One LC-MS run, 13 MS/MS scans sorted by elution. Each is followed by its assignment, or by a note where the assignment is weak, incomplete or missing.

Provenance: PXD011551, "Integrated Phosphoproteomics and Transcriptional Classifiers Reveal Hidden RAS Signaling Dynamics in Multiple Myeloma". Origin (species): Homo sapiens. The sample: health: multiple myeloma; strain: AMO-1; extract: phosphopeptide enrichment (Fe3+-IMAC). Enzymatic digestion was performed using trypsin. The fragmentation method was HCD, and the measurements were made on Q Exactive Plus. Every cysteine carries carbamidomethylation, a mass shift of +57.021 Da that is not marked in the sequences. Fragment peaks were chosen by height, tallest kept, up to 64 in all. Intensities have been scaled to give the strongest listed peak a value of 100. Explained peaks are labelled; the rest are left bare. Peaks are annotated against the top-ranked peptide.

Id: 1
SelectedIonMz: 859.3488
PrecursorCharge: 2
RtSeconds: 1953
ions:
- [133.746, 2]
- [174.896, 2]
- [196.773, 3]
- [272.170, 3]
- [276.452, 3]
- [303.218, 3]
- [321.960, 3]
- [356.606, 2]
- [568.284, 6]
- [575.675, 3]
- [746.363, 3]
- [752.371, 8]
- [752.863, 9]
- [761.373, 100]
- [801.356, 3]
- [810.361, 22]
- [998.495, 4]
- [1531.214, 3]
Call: not identified
Observed mass: 1716.683 Da

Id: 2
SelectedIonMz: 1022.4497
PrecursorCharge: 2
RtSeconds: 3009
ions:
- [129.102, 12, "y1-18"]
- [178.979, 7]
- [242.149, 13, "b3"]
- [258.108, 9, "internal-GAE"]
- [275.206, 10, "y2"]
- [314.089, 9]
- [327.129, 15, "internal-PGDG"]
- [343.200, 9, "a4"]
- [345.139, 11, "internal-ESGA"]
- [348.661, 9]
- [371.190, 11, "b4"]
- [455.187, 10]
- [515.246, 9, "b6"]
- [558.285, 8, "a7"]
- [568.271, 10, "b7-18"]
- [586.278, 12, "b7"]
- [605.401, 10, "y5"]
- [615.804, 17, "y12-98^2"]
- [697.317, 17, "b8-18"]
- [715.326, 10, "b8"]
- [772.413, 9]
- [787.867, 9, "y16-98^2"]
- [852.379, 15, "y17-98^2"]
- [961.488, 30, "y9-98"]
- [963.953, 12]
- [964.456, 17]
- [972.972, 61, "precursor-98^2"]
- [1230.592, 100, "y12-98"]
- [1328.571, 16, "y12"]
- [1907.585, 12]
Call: AGLESGAEPGDGDS(+79.97)DTTKKK at M+1, 80%; else something unlisted, 20%
Observed mass: 2042.885 Da (M+1 peak)

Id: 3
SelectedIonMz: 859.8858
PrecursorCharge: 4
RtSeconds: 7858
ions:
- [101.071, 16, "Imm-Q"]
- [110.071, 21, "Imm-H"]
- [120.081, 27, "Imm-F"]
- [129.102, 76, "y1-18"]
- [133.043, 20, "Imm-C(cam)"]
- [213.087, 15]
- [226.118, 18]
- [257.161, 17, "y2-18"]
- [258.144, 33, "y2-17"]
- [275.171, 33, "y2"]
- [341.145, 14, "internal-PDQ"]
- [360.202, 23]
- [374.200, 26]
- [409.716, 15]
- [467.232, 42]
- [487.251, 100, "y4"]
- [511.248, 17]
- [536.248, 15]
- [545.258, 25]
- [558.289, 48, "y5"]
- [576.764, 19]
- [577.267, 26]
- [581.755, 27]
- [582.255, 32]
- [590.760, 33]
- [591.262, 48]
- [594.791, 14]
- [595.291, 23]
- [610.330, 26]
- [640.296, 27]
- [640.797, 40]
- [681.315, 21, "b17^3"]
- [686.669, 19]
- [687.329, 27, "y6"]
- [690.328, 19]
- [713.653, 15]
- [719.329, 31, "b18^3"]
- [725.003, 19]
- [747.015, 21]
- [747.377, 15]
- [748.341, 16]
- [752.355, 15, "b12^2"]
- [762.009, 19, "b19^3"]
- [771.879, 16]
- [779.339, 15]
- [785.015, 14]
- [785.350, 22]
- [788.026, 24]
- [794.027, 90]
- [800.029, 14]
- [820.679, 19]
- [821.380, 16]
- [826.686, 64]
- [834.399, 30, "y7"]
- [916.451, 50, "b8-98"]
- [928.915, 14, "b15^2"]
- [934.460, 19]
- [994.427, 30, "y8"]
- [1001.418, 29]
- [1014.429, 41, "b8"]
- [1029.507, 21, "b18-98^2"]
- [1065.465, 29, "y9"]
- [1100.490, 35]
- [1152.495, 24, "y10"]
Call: FLS(+79.97)RSVEDVRPHHTDANNQSACFEAPDQK at M+1, 50%; else FLSRS(+79.97)VEDVRPHHTDANNQSACFEAPDQK at M+1, 35%; else something unlisted, 15%
Same sequence; the site is what is uncertain.
Observed mass: 3435.514 Da (M+1 peak)

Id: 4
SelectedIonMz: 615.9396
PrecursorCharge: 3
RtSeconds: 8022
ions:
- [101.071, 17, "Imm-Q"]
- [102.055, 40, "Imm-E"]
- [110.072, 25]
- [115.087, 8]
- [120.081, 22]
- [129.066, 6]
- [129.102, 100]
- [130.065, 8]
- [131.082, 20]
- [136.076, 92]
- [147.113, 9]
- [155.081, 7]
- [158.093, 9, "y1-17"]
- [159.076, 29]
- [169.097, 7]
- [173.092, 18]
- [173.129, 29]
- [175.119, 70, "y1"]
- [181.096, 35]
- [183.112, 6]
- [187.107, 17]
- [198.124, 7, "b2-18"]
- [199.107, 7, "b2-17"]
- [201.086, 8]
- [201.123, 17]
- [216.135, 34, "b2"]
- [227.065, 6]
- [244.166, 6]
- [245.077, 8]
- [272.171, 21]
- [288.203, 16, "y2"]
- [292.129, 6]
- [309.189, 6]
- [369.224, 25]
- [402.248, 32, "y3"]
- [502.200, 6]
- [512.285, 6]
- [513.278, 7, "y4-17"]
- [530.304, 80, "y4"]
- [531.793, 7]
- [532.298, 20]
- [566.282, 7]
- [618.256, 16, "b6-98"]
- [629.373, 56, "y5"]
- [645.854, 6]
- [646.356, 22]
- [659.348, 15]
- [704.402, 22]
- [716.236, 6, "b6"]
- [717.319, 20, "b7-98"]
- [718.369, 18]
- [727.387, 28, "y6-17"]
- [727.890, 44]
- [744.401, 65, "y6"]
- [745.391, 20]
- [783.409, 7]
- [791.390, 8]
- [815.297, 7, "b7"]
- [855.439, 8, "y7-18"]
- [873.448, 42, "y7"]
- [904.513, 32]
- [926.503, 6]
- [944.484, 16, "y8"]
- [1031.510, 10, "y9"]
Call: SKSMS(+79.97)DVSAEDVQNLR, 50%; else SKS(+79.97)MSDVSAEDVQNLR, 40%
Same sequence; the site is what is uncertain.
Observed mass: 1844.797 Da

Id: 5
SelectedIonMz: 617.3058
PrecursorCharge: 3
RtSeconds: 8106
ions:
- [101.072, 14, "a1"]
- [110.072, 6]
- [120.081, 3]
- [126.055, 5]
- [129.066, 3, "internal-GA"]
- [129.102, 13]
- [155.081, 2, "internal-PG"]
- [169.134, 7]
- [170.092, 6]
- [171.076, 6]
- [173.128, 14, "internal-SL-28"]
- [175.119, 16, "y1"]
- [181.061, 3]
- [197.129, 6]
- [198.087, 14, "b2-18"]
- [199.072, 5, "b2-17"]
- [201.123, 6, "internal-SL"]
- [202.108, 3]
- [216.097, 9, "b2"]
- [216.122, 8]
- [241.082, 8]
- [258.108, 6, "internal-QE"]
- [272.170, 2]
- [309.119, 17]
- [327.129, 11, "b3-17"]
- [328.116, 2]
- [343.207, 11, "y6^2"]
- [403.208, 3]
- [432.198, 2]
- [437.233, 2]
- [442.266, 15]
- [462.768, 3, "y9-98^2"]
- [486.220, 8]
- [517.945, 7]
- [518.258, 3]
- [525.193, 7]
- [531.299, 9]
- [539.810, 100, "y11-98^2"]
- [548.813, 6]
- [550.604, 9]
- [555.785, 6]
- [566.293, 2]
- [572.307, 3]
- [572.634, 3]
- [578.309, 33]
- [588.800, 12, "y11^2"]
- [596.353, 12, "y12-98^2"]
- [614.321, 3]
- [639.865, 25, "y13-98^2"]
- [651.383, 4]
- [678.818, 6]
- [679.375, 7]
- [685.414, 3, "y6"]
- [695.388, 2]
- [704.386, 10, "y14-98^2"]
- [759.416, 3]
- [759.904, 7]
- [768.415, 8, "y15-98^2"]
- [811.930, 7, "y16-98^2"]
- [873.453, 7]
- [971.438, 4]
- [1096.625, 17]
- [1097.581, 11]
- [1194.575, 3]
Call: QSQESLPGAVS(+79.97)PLSGRR at M+1, 98%
Mods: phosphorylation on S11; Intensity explained: 50%; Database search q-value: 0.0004; Observed mass: 1848.896 Da (M+1 peak)

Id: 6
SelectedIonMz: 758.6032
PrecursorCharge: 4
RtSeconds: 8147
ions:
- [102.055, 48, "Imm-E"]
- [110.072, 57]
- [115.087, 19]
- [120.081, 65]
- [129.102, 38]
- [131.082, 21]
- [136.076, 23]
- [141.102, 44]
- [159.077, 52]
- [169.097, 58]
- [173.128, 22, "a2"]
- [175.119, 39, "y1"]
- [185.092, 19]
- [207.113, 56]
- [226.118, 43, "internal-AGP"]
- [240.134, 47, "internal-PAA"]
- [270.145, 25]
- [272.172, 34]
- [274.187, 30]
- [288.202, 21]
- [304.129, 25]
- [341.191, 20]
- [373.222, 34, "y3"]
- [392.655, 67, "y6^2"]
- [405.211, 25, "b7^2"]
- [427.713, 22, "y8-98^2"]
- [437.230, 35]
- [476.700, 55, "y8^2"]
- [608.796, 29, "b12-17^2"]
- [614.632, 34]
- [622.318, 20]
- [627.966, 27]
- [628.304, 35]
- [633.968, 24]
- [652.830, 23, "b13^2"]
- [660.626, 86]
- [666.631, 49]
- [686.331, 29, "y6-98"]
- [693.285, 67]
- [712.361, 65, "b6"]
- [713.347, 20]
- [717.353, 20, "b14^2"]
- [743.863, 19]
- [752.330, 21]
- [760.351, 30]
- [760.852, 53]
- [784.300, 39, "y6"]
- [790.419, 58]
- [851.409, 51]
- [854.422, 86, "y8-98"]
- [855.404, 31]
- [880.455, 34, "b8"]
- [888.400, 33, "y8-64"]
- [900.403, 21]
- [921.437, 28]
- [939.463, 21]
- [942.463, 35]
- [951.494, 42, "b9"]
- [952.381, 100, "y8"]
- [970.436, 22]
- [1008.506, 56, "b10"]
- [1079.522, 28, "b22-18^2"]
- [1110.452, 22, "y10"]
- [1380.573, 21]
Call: ISREPEPAAGPQAEESATVSAPAPM(+15.99)S(+79.97)PTR at M+1, 90%
Mods: oxidation on M25 and phosphorylation on S26; Intensity explained: 42%; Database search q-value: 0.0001; Observed mass: 3030.384 Da (M+1 peak)

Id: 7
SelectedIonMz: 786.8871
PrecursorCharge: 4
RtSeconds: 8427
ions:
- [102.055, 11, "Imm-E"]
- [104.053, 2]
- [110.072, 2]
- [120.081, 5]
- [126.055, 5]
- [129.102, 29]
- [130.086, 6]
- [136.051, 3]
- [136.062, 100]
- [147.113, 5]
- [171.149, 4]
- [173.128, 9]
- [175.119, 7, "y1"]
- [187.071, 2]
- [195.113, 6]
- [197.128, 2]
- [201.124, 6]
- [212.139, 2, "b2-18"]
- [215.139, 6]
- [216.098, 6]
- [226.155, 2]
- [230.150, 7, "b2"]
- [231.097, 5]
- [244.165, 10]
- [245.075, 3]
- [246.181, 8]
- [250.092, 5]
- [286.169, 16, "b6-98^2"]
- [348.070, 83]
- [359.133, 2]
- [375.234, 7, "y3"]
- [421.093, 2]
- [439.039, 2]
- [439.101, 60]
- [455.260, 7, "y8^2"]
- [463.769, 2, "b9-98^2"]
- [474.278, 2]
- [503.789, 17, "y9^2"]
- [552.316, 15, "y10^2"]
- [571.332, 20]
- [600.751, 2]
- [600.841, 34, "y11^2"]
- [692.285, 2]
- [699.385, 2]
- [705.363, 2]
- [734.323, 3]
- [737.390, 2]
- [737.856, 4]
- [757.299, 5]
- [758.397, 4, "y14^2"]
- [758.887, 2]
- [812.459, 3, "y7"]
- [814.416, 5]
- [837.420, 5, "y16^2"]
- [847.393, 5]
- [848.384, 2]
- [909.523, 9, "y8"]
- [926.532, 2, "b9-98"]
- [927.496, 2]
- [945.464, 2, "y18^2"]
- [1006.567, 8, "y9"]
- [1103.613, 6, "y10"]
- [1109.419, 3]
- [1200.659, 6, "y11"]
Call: TKS(+79.97)KGSLEITESQ(+0.98)SADAEPPPPPKPDLSR at M+1, 55%; else TKS(+79.97)KGSLEITESQSADAEPPPPPKPDLSR at M+2, 15%; else TKSKGS(+79.97)LEITESQSADAEPPPPPKPDLSR at M+2, 15%; else something unlisted, 15%
Observed mass: 3143.519 Da (M+1 peak)

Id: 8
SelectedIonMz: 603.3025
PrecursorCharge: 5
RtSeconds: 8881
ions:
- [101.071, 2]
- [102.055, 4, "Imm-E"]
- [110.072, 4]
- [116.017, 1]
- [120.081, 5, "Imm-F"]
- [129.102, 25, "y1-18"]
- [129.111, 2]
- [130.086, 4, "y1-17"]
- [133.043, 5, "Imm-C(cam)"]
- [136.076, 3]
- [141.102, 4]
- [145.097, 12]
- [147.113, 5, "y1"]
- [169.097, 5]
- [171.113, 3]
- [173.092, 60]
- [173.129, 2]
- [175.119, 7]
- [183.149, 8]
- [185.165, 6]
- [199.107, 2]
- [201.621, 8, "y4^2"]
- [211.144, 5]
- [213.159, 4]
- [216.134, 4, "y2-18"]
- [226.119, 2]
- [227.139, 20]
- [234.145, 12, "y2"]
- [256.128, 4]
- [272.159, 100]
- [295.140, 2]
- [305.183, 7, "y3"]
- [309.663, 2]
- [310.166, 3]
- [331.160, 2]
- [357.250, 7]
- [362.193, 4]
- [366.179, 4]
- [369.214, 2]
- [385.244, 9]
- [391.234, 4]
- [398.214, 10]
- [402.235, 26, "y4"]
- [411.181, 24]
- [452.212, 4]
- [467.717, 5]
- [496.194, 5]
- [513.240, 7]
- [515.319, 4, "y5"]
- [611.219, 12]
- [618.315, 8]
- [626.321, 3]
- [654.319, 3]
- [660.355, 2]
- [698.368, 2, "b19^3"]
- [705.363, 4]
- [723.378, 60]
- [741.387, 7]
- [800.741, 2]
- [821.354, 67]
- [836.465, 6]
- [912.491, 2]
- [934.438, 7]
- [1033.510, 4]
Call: KTAFGIISTVKKPRPS(+79.97)EGDEDCLPASK at M+1, 35%; else KTAFGIIS(+79.97)TVKKPRPSEGDEDCLPASK at M+1, 30%; else KT(+79.97)AFGIISTVKKPRPSEGDEDCLPASK at M+1, 10%; else KTAFGIIST(+79.97)VKKPRPSEGDEDCLPASK at M+1, 10%
Same sequence; the site is what is uncertain.
Observed mass: 3011.476 Da (M+1 peak)

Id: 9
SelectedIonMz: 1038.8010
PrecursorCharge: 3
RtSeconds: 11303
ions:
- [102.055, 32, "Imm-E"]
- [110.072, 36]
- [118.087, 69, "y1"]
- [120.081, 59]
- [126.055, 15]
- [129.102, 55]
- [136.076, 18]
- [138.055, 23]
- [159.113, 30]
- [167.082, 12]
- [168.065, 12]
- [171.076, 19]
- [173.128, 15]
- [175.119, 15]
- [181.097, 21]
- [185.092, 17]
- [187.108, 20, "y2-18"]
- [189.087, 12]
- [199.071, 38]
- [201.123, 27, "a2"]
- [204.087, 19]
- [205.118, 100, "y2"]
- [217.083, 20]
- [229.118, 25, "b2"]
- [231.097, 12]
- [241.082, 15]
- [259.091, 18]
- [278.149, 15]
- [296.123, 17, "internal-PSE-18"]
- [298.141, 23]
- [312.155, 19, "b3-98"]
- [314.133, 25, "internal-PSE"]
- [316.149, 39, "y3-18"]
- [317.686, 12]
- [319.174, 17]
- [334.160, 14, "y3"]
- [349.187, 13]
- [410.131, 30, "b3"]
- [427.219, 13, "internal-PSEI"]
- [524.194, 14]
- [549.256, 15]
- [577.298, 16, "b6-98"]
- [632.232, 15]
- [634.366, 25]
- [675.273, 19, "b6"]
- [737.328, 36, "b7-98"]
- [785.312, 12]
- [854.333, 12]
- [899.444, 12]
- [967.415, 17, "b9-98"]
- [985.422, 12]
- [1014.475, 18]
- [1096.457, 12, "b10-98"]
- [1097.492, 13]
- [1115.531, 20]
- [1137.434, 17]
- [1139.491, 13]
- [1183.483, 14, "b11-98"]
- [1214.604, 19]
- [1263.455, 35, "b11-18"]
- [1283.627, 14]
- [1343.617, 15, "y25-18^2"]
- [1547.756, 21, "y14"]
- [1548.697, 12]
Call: IDT(+79.97)PPACTEESIATPSEIKTENDTVESV at M+1, 90%
Mods: phosphorylation on T3; Intensity explained: 43%; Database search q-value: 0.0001; Observed mass: 3113.381 Da (M+1 peak)

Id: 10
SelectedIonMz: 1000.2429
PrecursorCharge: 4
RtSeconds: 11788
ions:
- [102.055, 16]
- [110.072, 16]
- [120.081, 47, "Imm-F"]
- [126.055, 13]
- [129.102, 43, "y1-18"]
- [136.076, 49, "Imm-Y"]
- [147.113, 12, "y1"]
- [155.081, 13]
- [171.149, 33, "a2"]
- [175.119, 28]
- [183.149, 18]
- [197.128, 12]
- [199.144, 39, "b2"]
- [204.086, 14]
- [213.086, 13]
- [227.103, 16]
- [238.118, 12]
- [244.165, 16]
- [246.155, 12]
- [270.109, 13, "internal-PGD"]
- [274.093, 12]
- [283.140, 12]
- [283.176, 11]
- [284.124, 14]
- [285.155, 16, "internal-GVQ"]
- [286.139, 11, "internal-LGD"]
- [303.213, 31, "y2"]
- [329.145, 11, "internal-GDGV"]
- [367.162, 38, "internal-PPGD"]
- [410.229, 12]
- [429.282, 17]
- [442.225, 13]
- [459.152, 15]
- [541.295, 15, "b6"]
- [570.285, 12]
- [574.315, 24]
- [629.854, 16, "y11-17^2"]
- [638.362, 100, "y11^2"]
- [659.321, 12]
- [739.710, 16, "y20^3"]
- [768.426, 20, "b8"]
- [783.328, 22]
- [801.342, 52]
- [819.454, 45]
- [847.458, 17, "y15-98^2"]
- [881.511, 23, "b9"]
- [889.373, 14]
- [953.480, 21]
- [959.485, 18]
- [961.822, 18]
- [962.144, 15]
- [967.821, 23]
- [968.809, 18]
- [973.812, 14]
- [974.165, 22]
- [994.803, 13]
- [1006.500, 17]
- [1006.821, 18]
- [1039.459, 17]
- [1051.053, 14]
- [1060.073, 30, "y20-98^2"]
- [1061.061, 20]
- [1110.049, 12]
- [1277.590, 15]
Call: VVLGDGVQLPPGDYSTT(+79.97)PGGTLFSTT(+79.97)PGGTRIIYDRK at M+2, 25%; else VVLGDGVQLPPGDYSTT(+79.97)PGGTLFS(+79.97)TTPGGTRIIYDRK at M+2, 20%; else VVLGDGVQLPPGDYS(+79.97)TTPGGTLFSTT(+79.97)PGGTRIIYDRK at M+2, 10%; else VVLGDGVQLPPGDYS(+79.97)TTPGGTLFS(+79.97)TTPGGTRIIYDRK at M+2, 10%; else something unlisted, 35%
Same sequence; the site is what is uncertain.
Observed mass: 3996.942 Da (M+2 peak)

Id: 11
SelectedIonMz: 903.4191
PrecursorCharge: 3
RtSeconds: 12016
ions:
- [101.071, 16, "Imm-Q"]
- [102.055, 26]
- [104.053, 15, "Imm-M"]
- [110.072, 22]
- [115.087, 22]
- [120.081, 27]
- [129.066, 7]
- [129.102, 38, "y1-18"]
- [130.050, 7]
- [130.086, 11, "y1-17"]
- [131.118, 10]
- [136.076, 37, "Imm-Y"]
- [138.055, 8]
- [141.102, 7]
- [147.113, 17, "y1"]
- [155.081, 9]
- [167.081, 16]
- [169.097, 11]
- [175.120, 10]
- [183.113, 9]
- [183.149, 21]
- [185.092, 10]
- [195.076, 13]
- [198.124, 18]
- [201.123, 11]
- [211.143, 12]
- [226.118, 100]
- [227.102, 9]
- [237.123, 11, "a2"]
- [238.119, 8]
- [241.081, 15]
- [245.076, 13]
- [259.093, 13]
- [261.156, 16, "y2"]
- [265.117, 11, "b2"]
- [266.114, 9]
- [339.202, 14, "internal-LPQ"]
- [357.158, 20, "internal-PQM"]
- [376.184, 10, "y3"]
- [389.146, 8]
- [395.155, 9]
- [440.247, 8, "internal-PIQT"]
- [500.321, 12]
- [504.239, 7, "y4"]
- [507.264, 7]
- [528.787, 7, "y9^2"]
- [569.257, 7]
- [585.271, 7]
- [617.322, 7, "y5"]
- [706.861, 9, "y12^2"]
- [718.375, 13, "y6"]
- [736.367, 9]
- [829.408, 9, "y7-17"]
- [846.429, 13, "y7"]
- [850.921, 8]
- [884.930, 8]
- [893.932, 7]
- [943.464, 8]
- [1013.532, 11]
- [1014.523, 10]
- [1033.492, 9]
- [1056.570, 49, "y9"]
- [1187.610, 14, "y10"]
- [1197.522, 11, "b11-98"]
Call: YTYGQSSMS(+79.97)PLPQMPIQTLQDNK at M+1, 65%; else YTYGQS(+79.97)SMSPLPQMPIQTLQDNK at M+1, 10%; else YTYGQSS(+79.97)MSPLPQMPIQTLQDNK at M+1, 10%; else something unlisted, 15%
Same sequence; the site is what is uncertain.
Observed mass: 2707.235 Da (M+1 peak)

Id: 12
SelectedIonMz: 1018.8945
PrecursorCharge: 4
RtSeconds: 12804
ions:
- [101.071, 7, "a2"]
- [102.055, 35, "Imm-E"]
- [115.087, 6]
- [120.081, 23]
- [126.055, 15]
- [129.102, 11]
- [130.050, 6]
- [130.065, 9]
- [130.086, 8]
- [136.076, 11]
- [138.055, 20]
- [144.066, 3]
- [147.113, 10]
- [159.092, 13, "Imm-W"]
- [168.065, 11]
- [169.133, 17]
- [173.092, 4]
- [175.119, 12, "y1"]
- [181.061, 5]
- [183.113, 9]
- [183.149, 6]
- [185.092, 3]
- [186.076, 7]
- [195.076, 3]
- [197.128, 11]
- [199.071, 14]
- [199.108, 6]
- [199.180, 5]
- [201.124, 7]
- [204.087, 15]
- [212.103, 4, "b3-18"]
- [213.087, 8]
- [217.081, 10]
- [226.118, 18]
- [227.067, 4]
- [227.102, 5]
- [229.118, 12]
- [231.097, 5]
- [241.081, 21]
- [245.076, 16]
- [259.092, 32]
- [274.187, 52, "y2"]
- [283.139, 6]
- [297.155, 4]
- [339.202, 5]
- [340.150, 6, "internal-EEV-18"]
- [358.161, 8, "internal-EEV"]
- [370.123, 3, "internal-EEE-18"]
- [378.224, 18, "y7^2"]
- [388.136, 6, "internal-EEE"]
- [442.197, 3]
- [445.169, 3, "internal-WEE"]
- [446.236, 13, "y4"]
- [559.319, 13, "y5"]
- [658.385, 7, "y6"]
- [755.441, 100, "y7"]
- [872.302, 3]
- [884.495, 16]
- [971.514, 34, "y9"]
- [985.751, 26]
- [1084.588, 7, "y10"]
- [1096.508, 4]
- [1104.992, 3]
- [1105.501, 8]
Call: GATM(+15.99)NEDS(+79.97)NEEEEES(+79.97)ENDWEEVEELSEPVLGDVR at M+1, 45%; else GAT(+79.97)M(+15.99)NEDSNEEEEES(+79.97)ENDWEEVEELSEPVLGDVR at M+1, 20%; else GAT(+79.97)M(+15.99)NEDS(+79.97)NEEEEESENDWEEVEELSEPVLGDVR at M+1, 20%; else something unlisted, 15%
Same sequence; the site is what is uncertain.
Observed mass: 4071.549 Da (M+1 peak)

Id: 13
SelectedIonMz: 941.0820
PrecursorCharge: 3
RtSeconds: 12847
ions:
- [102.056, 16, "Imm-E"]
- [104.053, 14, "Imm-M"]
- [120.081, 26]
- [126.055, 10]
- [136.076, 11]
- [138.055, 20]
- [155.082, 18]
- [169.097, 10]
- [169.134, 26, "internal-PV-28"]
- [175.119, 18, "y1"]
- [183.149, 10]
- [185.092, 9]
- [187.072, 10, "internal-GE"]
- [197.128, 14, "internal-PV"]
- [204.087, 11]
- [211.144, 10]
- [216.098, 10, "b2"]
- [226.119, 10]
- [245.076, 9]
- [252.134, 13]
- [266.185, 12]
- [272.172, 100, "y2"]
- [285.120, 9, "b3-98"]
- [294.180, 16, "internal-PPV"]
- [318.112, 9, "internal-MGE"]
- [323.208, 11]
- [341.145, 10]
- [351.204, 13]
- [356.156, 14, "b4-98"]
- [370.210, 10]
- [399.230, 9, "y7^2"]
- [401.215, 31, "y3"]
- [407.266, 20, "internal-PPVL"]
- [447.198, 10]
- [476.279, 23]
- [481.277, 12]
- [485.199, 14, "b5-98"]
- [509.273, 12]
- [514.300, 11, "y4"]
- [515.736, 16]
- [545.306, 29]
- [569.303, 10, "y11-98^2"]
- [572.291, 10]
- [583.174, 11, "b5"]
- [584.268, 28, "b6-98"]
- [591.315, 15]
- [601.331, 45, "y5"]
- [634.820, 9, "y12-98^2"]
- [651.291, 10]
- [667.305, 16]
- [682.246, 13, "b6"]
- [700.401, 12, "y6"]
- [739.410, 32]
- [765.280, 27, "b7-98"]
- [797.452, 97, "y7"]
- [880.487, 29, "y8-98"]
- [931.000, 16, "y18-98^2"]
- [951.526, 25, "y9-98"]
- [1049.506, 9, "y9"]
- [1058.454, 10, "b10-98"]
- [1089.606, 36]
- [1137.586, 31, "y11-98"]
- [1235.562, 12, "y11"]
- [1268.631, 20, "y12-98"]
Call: TNS(+79.97)AEVT(+79.97)PPVLSVMGEAT(+79.97)PVSIEPR, 85%; else TNS(+79.97)AEVTPPVLS(+79.97)VMGEAT(+79.97)PVSIEPR, 5%; else T(+79.97)NSAEVT(+79.97)PPVLSVMGEAT(+79.97)PVSIEPR, 5%
Same sequence; the site is what is uncertain.
Mods: phosphorylation on S3, phosphorylation on T7 and phosphorylation on T18; Intensity explained: 63%; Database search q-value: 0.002; Observed mass: 2820.224 Da